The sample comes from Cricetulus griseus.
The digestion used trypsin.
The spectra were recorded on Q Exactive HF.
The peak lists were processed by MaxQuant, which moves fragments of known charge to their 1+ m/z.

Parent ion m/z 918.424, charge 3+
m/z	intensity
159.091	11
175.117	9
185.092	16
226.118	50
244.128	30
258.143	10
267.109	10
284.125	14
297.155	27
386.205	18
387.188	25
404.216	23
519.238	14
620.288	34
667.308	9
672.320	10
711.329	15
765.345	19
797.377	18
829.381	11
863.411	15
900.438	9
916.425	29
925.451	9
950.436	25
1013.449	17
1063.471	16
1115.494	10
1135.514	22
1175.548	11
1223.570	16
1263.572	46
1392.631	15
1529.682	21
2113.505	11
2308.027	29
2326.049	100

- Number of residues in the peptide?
  Length: 27 residues.

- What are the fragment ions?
  404.22 = y3; 519.24 = y4; 620.29 = y5; 863.41 = y8; 950.44 = y9; 1135.51 = y11; 1263.57 = y13; 1392.63 = y14; 1529.68 = y15; 765.35 = y15 2+; 829.38 = y16 2+; 2326.05 = y23; 185.09 = b2; 711.33 = b7; 1175.55 = b24 2+; 258.14 = y2-H2O; 386.21 = y3-H2O; 387.19 = y3-NH3; 1013.45 = y20-NH3 2+; 2308.03 = y23-H2O; 672.32 = b13-H2O 2+; 244.13 = int DK; 267.11 = int HE; 284.13 = int PAD

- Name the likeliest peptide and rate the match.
  [+42.0106]-AADKPADQGAEKHEGAGQSSGVTDQEK - 99%

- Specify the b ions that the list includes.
  b2, b7 and b24.

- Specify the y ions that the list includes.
  y3, y4, y5, y8, y9, y11, y13, y14, y15, y16 and y23.